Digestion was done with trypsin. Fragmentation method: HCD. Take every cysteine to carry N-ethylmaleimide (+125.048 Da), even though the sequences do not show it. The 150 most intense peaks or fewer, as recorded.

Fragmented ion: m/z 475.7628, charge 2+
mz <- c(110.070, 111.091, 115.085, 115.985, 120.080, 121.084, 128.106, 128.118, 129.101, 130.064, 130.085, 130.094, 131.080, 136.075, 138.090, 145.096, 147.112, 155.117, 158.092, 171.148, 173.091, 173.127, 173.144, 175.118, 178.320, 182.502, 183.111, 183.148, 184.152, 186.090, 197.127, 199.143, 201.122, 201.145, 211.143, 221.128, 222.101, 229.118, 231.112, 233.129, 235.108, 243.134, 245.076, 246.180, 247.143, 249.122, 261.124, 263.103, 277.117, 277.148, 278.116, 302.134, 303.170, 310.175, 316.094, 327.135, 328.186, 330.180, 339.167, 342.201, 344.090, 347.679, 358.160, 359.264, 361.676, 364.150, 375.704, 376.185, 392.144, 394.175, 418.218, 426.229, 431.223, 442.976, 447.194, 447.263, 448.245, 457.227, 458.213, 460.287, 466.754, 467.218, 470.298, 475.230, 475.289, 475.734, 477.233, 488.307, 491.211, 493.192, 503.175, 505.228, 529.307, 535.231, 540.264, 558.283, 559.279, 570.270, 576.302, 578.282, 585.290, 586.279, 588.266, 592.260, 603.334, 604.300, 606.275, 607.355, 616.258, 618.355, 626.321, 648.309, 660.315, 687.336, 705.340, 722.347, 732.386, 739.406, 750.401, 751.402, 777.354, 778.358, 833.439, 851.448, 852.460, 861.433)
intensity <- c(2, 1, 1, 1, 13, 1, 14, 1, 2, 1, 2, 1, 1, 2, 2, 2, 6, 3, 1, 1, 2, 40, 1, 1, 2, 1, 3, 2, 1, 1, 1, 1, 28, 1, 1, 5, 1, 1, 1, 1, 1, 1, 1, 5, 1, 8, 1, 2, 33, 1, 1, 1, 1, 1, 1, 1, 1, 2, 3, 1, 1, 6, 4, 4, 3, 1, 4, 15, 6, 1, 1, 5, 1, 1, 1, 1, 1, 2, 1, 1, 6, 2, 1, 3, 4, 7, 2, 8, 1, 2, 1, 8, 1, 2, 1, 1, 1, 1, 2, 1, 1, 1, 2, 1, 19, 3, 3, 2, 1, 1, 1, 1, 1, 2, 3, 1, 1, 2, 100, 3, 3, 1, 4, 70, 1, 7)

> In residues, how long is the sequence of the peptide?
Number of residues: 8.

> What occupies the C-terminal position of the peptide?
Lysine, K.

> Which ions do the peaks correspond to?
120.08 (imm. F), 121.08 (imm. F iso1), 129.10 (y1-H2O), 130.09 (y1-NH3), 147.11 (y1), 173.13 (a2), 183.11 (b2-H2O), 201.12 (b2), 221.13 (internal-TF-CO), 231.11 (internal-TF-H2O), 235.11 (internal-FD-CO), 243.13 (internal-EL), 245.08 (internal-DE), 246.18 (y2), 249.12 (internal-TF), 263.10 (internal-FD), 330.18 (b3-H2O), 342.20 (internal-ELV), 358.16 (internal-DEL), 359.26 (y3), 364.15 (internal-TFD), 375.70 (y6++), 392.14 (internal-FDE), 426.23 (y7++), 457.23 (internal-DELV), 466.75 (precursor-H2O++), 470.30 (y4-H2O), 488.31 (y4), 493.19 (internal-TFDE), 505.23 (internal-FDEL), 592.26 (b5), 603.33 (y5), 687.34 (b6-H2O), 705.34 (b6), 732.39 (y6-H2O), 750.40 (y6), 751.40 (y6 iso1), 833.44 (y7-H2O), 851.45 (y7)

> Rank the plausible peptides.
VTFDELVK (prob. 99%)

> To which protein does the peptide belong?
GDP-mannose 4,6-dehydratase (Rt10032_c13g5010, A0A511KKU5, Rhodotorula toruloides), residues 383 to 390 (not unique: other genes encoding it, 3).

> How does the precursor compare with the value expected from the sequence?
theoretical_mz=475.7633; error=-1.1 ppm.